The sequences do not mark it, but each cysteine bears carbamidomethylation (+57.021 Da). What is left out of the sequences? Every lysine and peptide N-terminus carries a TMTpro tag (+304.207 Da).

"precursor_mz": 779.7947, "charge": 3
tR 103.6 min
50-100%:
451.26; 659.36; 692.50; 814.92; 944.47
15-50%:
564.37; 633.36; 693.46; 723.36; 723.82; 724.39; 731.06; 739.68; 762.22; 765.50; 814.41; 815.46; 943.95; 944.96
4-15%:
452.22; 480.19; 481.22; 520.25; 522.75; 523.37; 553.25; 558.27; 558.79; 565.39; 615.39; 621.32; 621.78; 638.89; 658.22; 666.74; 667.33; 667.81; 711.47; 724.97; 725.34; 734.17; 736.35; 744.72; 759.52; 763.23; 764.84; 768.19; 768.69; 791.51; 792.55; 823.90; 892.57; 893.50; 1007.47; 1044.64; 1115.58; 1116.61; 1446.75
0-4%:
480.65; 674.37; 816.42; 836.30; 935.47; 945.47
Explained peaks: y1 451.26, y1 iso1 452.22, b8(2+) 558.79, y2 564.37, y2 iso1 565.39, b10(2+) 667.33, y3-H2O 674.37, y3 692.50, y3 iso1 693.46, b11(2+) 723.82, b12-H2O(2+) 764.84, y4 791.51, y4 iso1 792.55, b13-H2O(2+) 814.41, y5 892.57, y5 iso1 893.50, b15(2+) 944.47, b8 1115.58
Proposed sequence: GLEIVDLACGITVQLK (0.90)
PTMs: only the fixed ones | Calculated mass: 2336.3634 Da | Error: -0.5 ppm | Intensity explained: 39% | Backbone bonds with an ion: 7 of 15 | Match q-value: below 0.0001 | Organism: Streptomyces formicae | Residues whose order the peaks leave open: G1-A8, C9-G10

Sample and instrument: Derived from Streptomyces formicae. Recorded for this sample: material: whole-cell biomass; medium: SFM agar; time: 5 days growth. Digested with trypsin. Run on Orbitrap Eclipse, fragmented with CID. Fragment m/z values are accurate only to about 0.5.